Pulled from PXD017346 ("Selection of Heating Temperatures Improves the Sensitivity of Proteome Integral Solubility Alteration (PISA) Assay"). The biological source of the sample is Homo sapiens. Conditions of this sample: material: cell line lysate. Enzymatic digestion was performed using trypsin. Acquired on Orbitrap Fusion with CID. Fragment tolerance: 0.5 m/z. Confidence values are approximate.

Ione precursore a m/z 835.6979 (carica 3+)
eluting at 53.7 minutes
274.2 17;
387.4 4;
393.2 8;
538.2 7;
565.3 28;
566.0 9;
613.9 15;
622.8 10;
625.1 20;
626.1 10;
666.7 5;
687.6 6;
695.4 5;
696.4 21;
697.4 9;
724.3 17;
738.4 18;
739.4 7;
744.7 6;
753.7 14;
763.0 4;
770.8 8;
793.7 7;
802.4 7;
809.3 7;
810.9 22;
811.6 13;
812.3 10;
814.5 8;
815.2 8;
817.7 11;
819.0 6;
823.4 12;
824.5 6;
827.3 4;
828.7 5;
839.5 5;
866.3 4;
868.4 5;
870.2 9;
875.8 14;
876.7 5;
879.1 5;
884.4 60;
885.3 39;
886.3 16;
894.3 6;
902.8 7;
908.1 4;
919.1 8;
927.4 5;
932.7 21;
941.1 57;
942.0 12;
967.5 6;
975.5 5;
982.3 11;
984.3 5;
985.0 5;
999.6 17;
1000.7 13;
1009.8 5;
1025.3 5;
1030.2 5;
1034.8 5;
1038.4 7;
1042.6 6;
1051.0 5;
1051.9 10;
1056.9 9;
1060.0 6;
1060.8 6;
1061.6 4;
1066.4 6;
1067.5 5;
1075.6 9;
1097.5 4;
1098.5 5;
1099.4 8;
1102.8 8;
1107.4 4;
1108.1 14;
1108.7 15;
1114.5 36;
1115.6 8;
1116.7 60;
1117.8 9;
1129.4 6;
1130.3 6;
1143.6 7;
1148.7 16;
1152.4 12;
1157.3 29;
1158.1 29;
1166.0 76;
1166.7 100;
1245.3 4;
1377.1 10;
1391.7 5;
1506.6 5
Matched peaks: y2+ (274.2) | y3+ (387.4) | y4+ (538.2) | y5+ (625.1) | y6+ (738.4) | y8+ (999.6) | y9+ (1114.5) | y18++ (1056.9) | b1+ (393.2) | b4+ (724.3) | b7+ (982.3) | b8+ (1129.4) | b8++ (565.3) | b10++ (696.4) | b11+ (1506.6) | b13++ (884.4) | b14++ (941.1) | b16++ (1060.0) | b17++ (1116.7) | b18++ (1166.0) | b9-H2O++ (613.9) | y5+ 13C (626.1) | y6+ 13C (739.4) | y8+ 13C (1000.7) | y9+ 13C (1115.6)
Plausible peptides:
  (tmt)-YSDESGNM(ox)DFDNFISC(triox)LVR (0.90)
Modified residues: a TMT 6/10/11-plex tag on the N-terminus, oxidation on M8 and trioxidation on C16; Chemical formula: C102[13C]4H158N25[15N]O40S2; Calculated monoisotopic mass: 2504.0675 Da; Mass error: +1.8 ppm; Share of listed intensity explained: 42%; Bond coverage: 12 of 18; Source protein: Calpain small subunit 1 (CAPNS1, P04632); Location: 217-235; Organism: Homo sapiens; Order taken from the database: S2-E4, S5-N7, D9-F10, N12-F13